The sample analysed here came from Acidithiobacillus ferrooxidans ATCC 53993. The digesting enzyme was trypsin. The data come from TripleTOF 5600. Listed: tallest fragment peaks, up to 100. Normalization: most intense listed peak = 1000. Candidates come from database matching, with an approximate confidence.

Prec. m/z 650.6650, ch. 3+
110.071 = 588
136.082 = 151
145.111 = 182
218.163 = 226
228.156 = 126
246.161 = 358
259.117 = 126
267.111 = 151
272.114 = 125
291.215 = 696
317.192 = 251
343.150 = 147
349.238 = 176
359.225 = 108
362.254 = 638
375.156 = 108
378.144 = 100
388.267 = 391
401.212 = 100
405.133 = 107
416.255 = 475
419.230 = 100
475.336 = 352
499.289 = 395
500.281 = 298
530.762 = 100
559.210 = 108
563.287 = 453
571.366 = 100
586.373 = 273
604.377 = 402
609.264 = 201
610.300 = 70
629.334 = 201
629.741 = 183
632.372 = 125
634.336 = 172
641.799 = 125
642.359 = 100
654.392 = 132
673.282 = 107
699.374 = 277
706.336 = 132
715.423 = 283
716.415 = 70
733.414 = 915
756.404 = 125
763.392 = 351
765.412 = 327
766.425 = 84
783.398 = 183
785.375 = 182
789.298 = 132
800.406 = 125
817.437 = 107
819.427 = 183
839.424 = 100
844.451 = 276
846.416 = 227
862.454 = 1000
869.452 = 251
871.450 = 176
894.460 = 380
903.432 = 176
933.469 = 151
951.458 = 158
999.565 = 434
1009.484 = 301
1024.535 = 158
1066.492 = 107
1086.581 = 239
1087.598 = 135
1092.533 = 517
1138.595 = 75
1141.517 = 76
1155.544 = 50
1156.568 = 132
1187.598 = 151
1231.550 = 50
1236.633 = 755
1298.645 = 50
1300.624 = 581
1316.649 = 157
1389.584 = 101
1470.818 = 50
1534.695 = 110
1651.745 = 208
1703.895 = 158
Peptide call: [+144.1021]-TAVM[+15.9949]AETSHEEELAK[+144.1021]
Estimated confidence: near certain, 99%
Monoisotopic mass: 1948.9655 Da; Precursor error: +3.9 ppm; Bonds covered: 13 of 14; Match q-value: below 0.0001; Species: Acidithiobacillus ferrooxidans; Order not shown by the fragments: T7-S8
Peak labels: H immonium at 110.071; cleaved tag at 145.111; a1 at 218.163; b1 at 246.161; y1 at 291.215; b2 at 317.192; y2 at 362.254; a3 at 388.267; b3 at 416.255; y3 at 475.336; b4 at 563.287; y4-H2O at 586.373; y4 at 604.377; b5 at 634.336; b6-CH4SO at 699.374; y5-H2O at 715.423; y5 at 733.414; b6 at 763.392; y6-H2O at 844.451; b7-H2O at 846.416; y6 at 862.454; b8 at 951.458; y9 at 1187.598; y10-H2O at 1298.645; y10 at 1316.649; y12 at 1534.695